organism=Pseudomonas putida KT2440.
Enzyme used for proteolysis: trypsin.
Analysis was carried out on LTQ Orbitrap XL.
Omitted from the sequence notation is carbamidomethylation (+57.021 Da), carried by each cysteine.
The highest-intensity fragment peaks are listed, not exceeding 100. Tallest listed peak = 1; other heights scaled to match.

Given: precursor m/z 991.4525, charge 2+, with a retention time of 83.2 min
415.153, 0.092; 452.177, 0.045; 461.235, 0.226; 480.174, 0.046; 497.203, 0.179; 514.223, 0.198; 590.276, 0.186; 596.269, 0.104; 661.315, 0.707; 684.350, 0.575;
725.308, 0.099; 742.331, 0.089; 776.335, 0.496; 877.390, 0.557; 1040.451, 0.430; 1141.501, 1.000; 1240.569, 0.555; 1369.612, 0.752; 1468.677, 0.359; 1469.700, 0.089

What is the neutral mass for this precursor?
Taking the proton mass 1.00728 off the m/z and then multiplying by 2 gives 1980.890 Da.

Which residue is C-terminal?
Lysine, K.

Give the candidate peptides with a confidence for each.
VNGNEVEVTYTN(+0.98)AEGEQK (99%)

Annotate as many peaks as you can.
- y4, 461.235
- b5-NH3, 497.203
- b5, 514.223
- y5, 590.276
- b6-NH3, 596.269
- y6, 661.315
- b7-NH3, 725.308
- b7, 742.331
- y7, 776.335
- y8, 877.390
- y9, 1040.451
- y10, 1141.501
- y11, 1240.569
- y12, 1369.612
- y13, 1468.677

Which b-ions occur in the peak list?
b5 and b7.

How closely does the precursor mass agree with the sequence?
Calc. m/z 991.4529, error -0.4 ppm.

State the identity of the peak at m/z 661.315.
At m/z 661.315 the ion is y6, which denotes the last 6 residues (AEGEQK), charge 1+.